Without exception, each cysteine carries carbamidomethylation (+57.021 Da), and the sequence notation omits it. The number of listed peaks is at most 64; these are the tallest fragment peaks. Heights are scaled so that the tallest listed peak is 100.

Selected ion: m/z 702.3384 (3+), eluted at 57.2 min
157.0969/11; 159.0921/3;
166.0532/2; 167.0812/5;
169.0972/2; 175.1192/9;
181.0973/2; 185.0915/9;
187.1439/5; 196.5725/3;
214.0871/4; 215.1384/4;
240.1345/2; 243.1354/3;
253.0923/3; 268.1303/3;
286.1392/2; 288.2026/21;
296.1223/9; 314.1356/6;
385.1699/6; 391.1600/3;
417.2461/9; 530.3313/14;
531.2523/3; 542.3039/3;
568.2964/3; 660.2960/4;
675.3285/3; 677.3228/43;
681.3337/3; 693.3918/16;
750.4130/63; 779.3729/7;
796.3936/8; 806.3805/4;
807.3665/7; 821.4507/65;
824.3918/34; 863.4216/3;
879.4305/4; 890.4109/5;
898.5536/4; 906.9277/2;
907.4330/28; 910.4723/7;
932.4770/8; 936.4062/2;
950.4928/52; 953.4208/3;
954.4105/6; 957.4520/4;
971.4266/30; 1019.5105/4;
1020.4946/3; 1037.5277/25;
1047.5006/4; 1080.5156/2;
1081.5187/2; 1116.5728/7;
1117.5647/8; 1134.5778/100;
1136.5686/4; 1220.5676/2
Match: KTGFNEFM[+15.9949]PSEAGYLELR
P(correct): 0.99
Also possible: -
Mods: oxidation on M8
Chemical formula: C94H141N23O30S
Precursor error: -0.1 ppm
Cleavages seen: 13 of 17
Protein: P-loop containing nucleoside triphosphate hydrolase protein (SMACR_08099, A0A8S8ZKT5)
Position in protein: 167-184
Organism: Sordaria macrospora
Observed mass: 2103.993 Da
Order not shown by the fragments: K1-N5
What each peak is:
  175.1192 y1 +R
  288.2026 y2 +L
  417.2461 y3 +E
  530.3313 y4 +L
  693.3918 y5 +Y
  750.4130 y6 +G
  821.4507 y7 +A
  950.4928 y8 +E
  1037.5277 y9 +S
  1134.5778 y10 +P
  779.3729 y13^2 +EFM[+15.9949]
  677.3228 b6
  824.3918 b7 +F
  971.4266 b8 +M[+15.9949]
  932.4770 y8-H2O
  1019.5105 y9-H2O
  1020.4946 y9-NH3
  1116.5728 y10-H2O
  531.2523 b5-NH3
  660.2960 b6-NH3
  806.3805 b7-H2O
  807.3665 b7-NH3
  907.4330 b8-CH4SO
  953.4208 b8-H2O
  954.4105 b8-NH3
  796.3936 a7
  157.0969 internal-PS-CO
  167.0812 internal-PS-H2O
  185.0915 internal-PS
  215.1384 internal-LE-CO
  243.1354 internal-LE
  296.1223 internal-PSE-H2O
  314.1356 internal-PSE
  385.1699 internal-PSEA
  391.1600 internal-FNE

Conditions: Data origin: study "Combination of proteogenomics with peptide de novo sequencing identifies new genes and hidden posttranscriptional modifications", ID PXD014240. Taxonomy: Sordaria macrospora. Conditions of this sample: strain: R19027 (wild type); genotype: wild type; genome: PRJNA391581; material: mycelium; time: 7 days; medium: BMM liquid medium; method: trypsin digestion, pH 8. The enzyme used for digestion was trypsin.